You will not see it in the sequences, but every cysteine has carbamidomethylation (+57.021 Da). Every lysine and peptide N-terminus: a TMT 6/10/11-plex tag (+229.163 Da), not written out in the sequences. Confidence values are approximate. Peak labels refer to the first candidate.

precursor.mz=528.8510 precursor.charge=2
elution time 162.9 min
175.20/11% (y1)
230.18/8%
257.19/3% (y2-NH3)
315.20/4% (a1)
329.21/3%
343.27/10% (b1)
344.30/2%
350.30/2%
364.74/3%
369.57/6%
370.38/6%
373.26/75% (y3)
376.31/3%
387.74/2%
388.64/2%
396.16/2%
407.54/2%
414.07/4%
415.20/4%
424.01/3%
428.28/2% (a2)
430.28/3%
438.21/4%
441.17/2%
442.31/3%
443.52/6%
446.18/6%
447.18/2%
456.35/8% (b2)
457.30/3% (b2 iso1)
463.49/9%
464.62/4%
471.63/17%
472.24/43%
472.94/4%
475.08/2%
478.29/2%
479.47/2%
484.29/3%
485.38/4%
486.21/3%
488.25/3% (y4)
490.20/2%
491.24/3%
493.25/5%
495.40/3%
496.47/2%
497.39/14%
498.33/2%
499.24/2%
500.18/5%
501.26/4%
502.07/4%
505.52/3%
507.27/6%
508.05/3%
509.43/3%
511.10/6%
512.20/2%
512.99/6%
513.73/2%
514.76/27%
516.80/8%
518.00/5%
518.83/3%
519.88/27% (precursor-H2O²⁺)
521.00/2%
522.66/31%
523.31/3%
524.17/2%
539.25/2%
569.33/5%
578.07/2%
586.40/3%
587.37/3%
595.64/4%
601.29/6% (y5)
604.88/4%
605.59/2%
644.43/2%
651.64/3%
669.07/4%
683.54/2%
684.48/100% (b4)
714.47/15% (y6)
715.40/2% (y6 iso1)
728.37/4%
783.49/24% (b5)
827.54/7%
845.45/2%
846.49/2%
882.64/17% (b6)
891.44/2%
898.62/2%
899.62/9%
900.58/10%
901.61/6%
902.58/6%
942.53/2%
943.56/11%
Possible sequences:
- LIIDVVR	0.98
Mods: only the fixed ones | Chemical formula: C46[13C]4H90N11[15N]O12 | Theoretical neutral mass: 1055.6906 Da | Mass error: -3.0 ppm | Bond coverage: 6 of 6 | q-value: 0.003 | Species: Rattus norvegicus | Observed mass: 1055.687 Da | Order taken from the database: none

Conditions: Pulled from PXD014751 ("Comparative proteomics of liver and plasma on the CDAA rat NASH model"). In terms of species, the sample is from Rattus norvegicus. Sample details: strain: Han Wistar (RjHan:WI); time: 12 weeks on diet; diet: CDAA and CSAA animals mixed in one TMT plex. Digestion protease: trypsin. Acquisition details: instrument Orbitrap Fusion Lumos, fragmentation CID. Low-resolution MS/MS; allow 0.5 m/z on fragment masses.